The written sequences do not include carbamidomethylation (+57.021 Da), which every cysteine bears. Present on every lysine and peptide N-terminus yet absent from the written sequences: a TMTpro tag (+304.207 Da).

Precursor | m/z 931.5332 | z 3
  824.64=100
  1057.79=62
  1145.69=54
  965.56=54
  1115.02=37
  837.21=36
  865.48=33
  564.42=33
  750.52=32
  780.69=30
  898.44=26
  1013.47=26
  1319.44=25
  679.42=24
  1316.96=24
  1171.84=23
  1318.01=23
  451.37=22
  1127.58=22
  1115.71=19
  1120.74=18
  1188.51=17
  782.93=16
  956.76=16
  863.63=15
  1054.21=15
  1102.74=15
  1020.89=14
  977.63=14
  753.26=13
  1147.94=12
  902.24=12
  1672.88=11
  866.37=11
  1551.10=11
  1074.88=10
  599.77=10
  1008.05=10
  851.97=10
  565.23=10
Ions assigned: y1 (451.37), y2 (564.42), y3 (679.42), y4 (750.52), y5 (863.63), y8 (1120.74), y12 (1551.10), y13(2+) (824.64), y17(2+) (1020.89), b7 (1145.69), b11(2+) (780.69), b12 (1672.88), b12(2+) (837.21), b13(2+) (865.48), b15(2+) (965.56), b17(2+) (1057.79), b18(2+) (1115.02), b19(2+) (1171.84), y8-H2O (1102.74), b7-H2O (1127.58), b15-H2O(2+) (956.76), y2+i (565.23)
Peptide call: YREPPPTPPGYLGISLADLK
Probability: 99%
Runners-up: none close
Modified residues: only the fixed ones; Formula: C118[13C]14H208N26[15N]4O35; Theoretical neutral mass: 2791.5769 Da; Explained intensity: 70%; From protein: Rap guanine nucleotide exchange factor 6 (RAPGEF6, Q8TEU7); Location: 1501-1520; Measured neutral mass: 2791.578 Da

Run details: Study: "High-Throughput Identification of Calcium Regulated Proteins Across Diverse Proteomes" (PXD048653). The sample was taken from Homo sapiens. Proteome integral solubility alteration (PISA) thermal stability assays were used to find proteins whose thermostability changes with calcium, across human cell lysate, yeast lysate and mouse mitochondria. In these runs, HEK293T lysates treated with EGTA, calcium, magnesium or calcium plus magnesium were heated over a 42-62 °C gradient, and the soluble fractions were TMTpro-multiplexed and fractionated. The protein sample was treated with trypsin for digestion. The spectra come from Orbitrap Eclipse, and fragmentation was by CID. Fragments were measured at unit resolution, so match them within 0.5 m/z.